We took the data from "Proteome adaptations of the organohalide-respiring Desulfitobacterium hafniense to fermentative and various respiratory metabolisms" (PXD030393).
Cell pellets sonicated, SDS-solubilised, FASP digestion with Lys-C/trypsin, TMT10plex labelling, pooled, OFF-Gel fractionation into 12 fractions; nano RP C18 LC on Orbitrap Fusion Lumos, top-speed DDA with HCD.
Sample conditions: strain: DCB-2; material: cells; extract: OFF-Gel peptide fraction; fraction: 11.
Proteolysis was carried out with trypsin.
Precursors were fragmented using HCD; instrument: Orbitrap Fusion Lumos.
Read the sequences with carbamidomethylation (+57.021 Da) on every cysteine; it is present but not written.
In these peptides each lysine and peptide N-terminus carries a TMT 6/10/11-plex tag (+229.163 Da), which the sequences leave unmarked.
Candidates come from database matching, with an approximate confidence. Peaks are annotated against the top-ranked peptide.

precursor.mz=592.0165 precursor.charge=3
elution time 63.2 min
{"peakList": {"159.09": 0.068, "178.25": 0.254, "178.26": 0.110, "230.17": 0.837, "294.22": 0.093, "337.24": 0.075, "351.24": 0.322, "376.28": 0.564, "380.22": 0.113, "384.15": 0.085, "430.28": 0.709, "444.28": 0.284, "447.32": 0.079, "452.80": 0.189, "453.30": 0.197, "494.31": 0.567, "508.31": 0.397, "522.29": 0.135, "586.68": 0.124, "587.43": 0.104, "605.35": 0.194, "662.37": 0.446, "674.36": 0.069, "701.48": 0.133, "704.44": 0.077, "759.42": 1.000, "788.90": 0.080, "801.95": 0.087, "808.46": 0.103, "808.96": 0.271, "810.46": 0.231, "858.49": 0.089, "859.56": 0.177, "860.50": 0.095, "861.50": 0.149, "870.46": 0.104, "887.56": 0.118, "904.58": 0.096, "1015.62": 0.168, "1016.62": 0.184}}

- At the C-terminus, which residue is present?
  Lysine, written K.

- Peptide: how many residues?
  10 residues in total.

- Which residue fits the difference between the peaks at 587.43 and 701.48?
  Subtraction gives 114.05, which matches the residue mass of asparagine (N) (114.04).

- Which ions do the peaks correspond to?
  - Imm-W, 159.09
- intact tag, 230.17
- b1++, 294.22
- b2++, 351.24
- y1, 376.28
- y6++, 380.22
- PGGGD internal, 384.15
- b3++, 444.28
- b4++, 508.31
- b1, 587.43
- y4, 605.35
- y5, 662.37
- b2, 701.48
- y6, 759.42
- a3, 859.56
- y7-NH3, 870.46
- b3, 887.56
- b4, 1015.62
- b4 M+1, 1016.62

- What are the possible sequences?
  1) KNWQPGGGDK [high, 99%]

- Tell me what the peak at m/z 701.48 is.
  m/z 701.48 represents b2, namely the first 2 residues (KN), charge 1+.

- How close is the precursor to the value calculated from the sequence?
  By calculation the m/z is 592.0120, which means an error of +7.6 ppm.